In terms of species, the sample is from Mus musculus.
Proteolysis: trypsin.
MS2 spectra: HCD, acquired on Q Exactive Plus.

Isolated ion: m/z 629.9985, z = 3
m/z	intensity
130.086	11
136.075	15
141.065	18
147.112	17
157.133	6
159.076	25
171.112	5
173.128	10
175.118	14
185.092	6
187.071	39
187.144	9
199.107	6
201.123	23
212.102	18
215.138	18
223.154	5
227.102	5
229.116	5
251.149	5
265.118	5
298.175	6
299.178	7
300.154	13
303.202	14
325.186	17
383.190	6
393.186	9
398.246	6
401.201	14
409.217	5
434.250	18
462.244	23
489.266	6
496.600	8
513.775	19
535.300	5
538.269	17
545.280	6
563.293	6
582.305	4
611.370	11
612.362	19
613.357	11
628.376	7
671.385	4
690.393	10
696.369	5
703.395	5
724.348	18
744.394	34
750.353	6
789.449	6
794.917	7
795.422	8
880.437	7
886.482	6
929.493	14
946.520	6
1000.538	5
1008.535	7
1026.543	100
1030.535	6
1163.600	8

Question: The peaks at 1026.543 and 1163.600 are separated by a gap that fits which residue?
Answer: A residue mass of 137.059, that of histidine (H), matches the observed gap of 137.057.

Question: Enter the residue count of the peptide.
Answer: Number of residues: 18.

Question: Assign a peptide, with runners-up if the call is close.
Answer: GELTPNLHPPETIADGVK (prob. 0.99)

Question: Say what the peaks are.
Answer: 130.09 is y1-NH3 | 147.11 is y1 | 159.08 is a2 | 171.11 is internal TP-CO | 187.07 is b2 | 187.14 is internal LT-CO | 199.11 is internal TP | 212.10 is internal PN | 215.14 is internal LT | 223.15 is internal LH-CO | 227.10 is internal PE | 251.15 is internal LH | 300.15 is b3 | 303.20 is y3 | 325.19 is internal PNL | 383.19 is b4-H2O | 401.20 is b4 | 462.24 is internal PNLH | 489.27 is y5 | 513.78 is y10 2+ | 582.31 is y11 2+ | 703.40 is y7 | 744.39 is y14 2+ | 794.92 is y15 2+ | 795.42 is y15 2+ 13C | 929.49 is y9 | 1008.54 is y10-H2O | 1026.54 is y10 | 1163.60 is y11

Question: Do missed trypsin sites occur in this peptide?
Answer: No missed sites.

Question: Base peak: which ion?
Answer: The signal at m/z 1026.543 is annotated y10: the last 10 residues (PPETIADGVK), charge 1+.